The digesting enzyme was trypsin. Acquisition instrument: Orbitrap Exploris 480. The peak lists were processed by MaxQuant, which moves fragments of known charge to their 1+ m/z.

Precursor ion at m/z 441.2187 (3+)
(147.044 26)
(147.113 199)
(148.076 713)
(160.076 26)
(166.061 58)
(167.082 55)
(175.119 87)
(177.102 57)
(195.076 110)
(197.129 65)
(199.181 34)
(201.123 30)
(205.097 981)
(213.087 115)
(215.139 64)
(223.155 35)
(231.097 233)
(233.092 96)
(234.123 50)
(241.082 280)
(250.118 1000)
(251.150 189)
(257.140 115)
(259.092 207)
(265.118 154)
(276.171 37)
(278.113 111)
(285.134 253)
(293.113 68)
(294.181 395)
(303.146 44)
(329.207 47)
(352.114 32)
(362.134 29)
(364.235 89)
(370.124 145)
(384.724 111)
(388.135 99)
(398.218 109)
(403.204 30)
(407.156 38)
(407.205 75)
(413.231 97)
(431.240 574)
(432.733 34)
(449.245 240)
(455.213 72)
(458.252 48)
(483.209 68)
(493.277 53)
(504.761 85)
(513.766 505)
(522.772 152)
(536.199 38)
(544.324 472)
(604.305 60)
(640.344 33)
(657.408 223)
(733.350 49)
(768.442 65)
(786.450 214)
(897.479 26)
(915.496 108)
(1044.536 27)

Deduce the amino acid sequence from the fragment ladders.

The 3+ precursor at m/z 441.2187 corresponds to a neutral mass of 1320.634 Da.

y fragments, read from the C-terminus, starting with one water and one proton (19.018):
y1 147.113: +128.095 = K
y2 294.181: +147.068 = F
y3 431.240: +137.059 = H
y4 544.324: +113.084 = L/I
y5 657.408: +113.084 = L/I
y6 786.450: +129.042 = E
y7 915.496: +129.046 = E
y8 1044.536: +129.040 = E
MH+ exceeds the last y ion by 277.11, corresponding to a gap (could be N + Y, in either order)

For the b series, read from the N-terminus and start from a proton (1.007):
b2 278.113: +277.106 = a gap (could be N + Y, in either order)
b3 407.156: +129.043 = E
b4 536.199: +129.043 = E

That gives [277.106 Da]EEELLHFK; these steps do not settle the rest. Any L could be I.

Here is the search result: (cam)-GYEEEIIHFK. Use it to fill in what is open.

(cam)-GY weighs 277.106, for the gap of 277.106.
Calculated mass 1320.635 Da; observed 1320.634 Da.

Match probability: 85%
Marked peaks: [(147.11, "y1"), (294.18, "y2"), (431.24, "y3"), (544.32, "y4"), (657.41, "y5"), (329.21, "y5++"), (786.45, "y6"), (915.50, "y7"), (458.25, "y7++"), (1044.54, "y8"), (522.77, "y8++"), (604.31, "y9++"), (403.20, "y9+++"), (278.11, "b2"), (407.16, "b3"), (536.20, "b4"), (276.17, "y2-H2O"), (413.23, "y3-H2O"), (768.44, "y6-H2O"), (384.72, "y6-H2O++"), (897.48, "y7-H2O"), (449.25, "y7-H2O++"), (513.77, "y8-H2O++"), (250.12, "a2"), (223.16, "internal IH-CO"), (231.10, "internal EE-CO"), (241.08, "internal EE-H2O"), (251.15, "internal IH"), (257.14, "internal HF-CO"), (259.09, "internal EE"), (265.12, "internal YE-CO"), (285.13, "internal HF"), (293.11, "internal YE"), (364.24, "internal IIH"), (370.12, "internal EEE-H2O"), (388.14, "internal EEE"), (398.22, "internal IHF"), (493.28, "internal EIIH")]